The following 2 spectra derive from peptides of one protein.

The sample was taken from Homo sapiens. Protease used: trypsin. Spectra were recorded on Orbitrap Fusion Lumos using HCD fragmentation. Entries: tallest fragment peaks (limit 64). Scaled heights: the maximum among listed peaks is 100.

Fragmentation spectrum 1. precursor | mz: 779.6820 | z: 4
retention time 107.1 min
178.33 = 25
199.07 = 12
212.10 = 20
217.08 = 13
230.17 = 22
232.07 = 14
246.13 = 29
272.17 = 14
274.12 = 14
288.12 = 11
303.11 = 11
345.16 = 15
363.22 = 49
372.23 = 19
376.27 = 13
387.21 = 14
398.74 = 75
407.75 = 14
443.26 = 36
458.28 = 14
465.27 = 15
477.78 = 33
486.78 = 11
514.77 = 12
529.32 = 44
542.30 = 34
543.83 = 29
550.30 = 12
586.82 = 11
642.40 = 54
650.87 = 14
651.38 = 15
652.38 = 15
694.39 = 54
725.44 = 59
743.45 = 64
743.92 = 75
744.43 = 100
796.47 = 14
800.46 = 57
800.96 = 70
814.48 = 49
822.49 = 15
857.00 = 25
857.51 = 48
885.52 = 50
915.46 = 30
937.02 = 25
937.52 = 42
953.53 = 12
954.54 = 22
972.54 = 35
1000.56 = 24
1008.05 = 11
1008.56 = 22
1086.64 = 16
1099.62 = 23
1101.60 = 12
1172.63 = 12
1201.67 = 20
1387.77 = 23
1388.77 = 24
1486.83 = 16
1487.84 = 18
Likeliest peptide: (tmt)-IN(deam)ALTAASEAAC(cam)LIVSVDETIK(tmt)NPR
Probability: 98%
Fragment assignments: [(272.17, "y2"), (1086.64, "y7"), (543.83, "y7++"), (1201.67, "y8"), (650.87, "y9++"), (1387.77, "y10"), (694.39, "y10++"), (1486.83, "y11"), (743.92, "y11++"), (800.46, "y12++"), (857.00, "y13++"), (937.02, "y14++"), (1008.05, "y16++"), (458.28, "b2"), (529.32, "b3"), (642.40, "b4"), (743.45, "b5"), (814.48, "b6"), (885.52, "b7"), (972.54, "b8"), (1101.60, "b9"), (1172.63, "b10"), (725.44, "b5-H2O"), (796.47, "b6-H2O"), (954.54, "b8-H2O"), (199.07, "internal SE-H2O"), (212.10, "internal NP"), (217.08, "internal SE"), (232.07, "internal AC(cam)"), (246.13, "internal C(cam)L-CO"), (274.12, "internal C(cam)L"), (288.12, "internal ASE"), (303.11, "internal AAC(cam)"), (345.16, "internal AC(cam)L"), (387.21, "internal C(cam)LI"), (230.17, "whole tag"), (651.38, "y9++ isotope"), (800.96, "y12++ isotope"), (857.51, "y13++ isotope"), (937.52, "y14++ isotope"), (1008.56, "y16++ isotope"), (1388.77, "y10 isotope"), (1487.84, "y11 isotope")]

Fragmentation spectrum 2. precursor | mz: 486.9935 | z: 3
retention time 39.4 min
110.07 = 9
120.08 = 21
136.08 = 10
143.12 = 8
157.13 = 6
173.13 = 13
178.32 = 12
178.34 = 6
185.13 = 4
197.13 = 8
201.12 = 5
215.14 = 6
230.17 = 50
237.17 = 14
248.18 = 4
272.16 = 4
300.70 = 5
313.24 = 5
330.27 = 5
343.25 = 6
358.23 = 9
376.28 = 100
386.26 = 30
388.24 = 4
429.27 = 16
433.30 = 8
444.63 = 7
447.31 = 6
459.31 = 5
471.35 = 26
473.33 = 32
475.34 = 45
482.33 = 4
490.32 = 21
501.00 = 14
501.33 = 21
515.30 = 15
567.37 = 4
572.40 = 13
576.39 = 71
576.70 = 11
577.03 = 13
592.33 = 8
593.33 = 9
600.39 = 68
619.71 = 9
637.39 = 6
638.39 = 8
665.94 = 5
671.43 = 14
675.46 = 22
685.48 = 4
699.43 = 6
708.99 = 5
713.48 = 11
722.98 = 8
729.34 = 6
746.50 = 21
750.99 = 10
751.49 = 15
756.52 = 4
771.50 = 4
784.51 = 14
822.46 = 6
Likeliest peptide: IK(tmt)EIAVTVK(tmt)
Probability: 99%
Fragment assignments: [(376.28, "y1"), (475.34, "y2"), (576.39, "y3"), (675.46, "y4"), (746.50, "y5"), (471.35, "b2"), (600.39, "b3"), (300.70, "b3++"), (713.48, "b4"), (784.51, "b5"), (572.40, "a3"), (685.48, "a4"), (756.52, "a5"), (157.13, "internal IA-CO"), (173.13, "internal VT-CO"), (185.13, "internal IA"), (201.12, "internal VT"), (272.16, "internal AVT"), (671.43, "internal K(tmt)EIA"), (230.17, "whole tag")]

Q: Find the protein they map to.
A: T-complex protein 1 subunit eta (CCT7, Q99832).

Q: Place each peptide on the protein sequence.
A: IKEIAVTVK (136-144), INALTAASEAACLIVSVDETIKNPR (500-524).

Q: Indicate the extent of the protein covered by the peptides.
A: 34 of the 543 residues, or 6%.